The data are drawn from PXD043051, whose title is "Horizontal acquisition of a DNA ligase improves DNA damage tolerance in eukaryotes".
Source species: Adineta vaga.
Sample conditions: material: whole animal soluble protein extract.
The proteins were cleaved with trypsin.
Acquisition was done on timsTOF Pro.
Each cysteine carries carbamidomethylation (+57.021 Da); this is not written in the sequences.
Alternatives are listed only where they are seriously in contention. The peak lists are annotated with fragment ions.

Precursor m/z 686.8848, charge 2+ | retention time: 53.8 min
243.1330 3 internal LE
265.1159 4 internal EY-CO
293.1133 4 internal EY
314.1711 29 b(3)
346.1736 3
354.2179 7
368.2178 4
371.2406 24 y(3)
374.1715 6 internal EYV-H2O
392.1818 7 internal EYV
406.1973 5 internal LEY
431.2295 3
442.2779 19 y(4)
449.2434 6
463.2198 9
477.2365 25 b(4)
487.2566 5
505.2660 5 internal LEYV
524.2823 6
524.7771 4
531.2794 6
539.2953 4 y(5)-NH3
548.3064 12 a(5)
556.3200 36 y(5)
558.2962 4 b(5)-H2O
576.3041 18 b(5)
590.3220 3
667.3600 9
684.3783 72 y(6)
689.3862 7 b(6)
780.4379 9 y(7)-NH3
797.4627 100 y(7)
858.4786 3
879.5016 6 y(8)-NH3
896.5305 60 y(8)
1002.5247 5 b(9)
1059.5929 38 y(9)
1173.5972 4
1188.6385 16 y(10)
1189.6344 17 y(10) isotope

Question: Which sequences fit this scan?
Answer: ALEYVLQNAPVR (near certain, 99%)